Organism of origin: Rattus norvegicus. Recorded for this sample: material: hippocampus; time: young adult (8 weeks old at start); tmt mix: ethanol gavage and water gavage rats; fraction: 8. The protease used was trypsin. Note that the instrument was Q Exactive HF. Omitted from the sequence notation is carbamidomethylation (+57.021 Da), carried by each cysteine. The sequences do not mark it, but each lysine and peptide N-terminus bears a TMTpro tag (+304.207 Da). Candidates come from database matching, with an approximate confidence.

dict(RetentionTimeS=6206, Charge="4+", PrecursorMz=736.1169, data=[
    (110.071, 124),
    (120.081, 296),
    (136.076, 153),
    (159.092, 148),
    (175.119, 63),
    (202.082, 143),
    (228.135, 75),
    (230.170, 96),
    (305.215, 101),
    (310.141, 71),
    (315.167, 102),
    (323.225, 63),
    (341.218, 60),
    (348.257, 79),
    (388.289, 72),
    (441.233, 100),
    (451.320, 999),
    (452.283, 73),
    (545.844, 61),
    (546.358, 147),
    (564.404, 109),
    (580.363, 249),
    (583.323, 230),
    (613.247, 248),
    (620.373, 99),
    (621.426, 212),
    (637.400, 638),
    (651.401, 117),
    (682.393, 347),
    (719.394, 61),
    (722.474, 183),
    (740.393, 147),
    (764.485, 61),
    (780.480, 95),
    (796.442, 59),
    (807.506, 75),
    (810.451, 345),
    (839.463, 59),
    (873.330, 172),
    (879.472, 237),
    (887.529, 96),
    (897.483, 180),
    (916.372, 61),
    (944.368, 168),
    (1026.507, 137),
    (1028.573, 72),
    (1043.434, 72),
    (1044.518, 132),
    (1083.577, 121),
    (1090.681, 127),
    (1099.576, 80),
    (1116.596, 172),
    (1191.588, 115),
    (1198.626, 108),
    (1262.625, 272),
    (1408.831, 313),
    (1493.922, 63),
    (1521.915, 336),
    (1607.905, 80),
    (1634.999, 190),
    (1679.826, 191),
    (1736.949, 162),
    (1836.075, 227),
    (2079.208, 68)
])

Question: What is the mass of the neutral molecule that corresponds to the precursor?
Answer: 2940.438 Da, which is the difference m/z − 1.00728 multiplied by 4.

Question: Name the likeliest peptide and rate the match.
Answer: FMVQSM(ox)FAPPDTSDMEAVWK - 0.99

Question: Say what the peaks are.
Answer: 451.320 -> y(1)+; 637.400 -> y(2)+; 682.393 -> b(3)+; 810.451 -> b(4)+; 120.081 -> Imm-F; 1262.625 -> b(8)+; 613.247 -> int. PPDTSD; 879.472 -> b(5)-H2O+; 583.323 -> b(2)+; 1679.826 -> y(12)+; 897.483 -> b(5)+; 159.092 -> Imm-W; 1026.507 -> b(6)-H2O+; 1044.518 -> b(6)+; 1191.588 -> b(7)+; 1198.626 -> b(8)-CH4SO+; 315.167 -> int. VQS; 305.215 -> cleaved tag; 620.373 -> y(2)-NH3+; 228.135 -> int. VQ; 807.506 -> y(4)+; 452.283 -> b(1)+; 310.141 -> int. PPD

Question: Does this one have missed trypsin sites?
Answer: None.

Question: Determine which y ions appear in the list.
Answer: y1, y2, y4 and y12.

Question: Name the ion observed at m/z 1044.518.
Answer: m/z 1044.518 = b(6)+; the first 6 residues (FMVQSM), charge 1+.

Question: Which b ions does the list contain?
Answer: b1, b2, b3, b4, b5, b6, b7 and b8.